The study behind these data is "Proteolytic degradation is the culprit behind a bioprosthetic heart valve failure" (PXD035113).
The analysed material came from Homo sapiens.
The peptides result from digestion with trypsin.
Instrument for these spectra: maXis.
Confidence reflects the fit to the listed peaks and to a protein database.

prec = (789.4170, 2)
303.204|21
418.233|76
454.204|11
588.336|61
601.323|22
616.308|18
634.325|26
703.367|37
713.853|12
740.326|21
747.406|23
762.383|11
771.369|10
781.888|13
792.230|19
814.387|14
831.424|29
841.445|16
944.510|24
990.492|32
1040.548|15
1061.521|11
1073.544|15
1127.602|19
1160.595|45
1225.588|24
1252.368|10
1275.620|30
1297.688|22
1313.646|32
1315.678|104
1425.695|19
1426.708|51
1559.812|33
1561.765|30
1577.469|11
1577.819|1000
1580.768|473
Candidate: IN[Deamidated]FVGGNKLQSTGNK
Certainty: 15%
Other possibilities: INFVGGN[Deamidated]KLQSTGNK (prob. 10%); other (prob. 75%)
Measured neutral mass: 1576.819 Da
Peak annotations (top candidate): 1577.819 = parent+; 831.424 = b8+; 634.325 = y6+; 944.510 = b9+; 747.406 = y7+; 616.308 = y6-H2O+